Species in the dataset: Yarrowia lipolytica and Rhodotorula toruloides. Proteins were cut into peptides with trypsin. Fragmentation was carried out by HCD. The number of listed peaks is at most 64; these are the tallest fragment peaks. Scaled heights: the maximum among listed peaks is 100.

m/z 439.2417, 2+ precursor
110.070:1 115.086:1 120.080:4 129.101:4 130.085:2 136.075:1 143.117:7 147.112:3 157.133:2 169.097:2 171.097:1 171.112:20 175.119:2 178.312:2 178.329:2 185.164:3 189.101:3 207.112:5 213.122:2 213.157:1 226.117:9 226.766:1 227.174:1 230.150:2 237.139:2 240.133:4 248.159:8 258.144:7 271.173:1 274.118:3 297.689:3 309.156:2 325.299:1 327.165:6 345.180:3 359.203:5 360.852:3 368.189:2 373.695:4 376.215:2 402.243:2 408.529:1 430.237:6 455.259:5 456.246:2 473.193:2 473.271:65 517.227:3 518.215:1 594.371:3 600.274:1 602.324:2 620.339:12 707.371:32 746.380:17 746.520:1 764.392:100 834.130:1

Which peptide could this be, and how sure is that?
IGSFPQTK - secure, 99%

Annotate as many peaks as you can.
120.080 -> Imm-F; 129.101 -> y1-H2O; 130.085 -> y1-NH3; 143.117 -> a2; 147.112 -> y1; 171.112 -> b2; 226.117 -> internal PQ; 230.150 -> a3; 237.139 -> y4++; 240.133 -> b3-H2O; 248.159 -> y2; 258.144 -> b3; 309.156 -> internal PQT-H2O; 327.165 -> internal PQT; 345.180 -> y6-H2O++; 373.695 -> y7-H2O++; 376.215 -> y3; 430.237 -> p-H2O++; 455.259 -> y4-H2O; 456.246 -> y4-NH3; 473.271 -> y4; 602.324 -> y5-H2O; 620.339 -> y5; 707.371 -> y6; 746.380 -> y7-H2O; 764.392 -> y7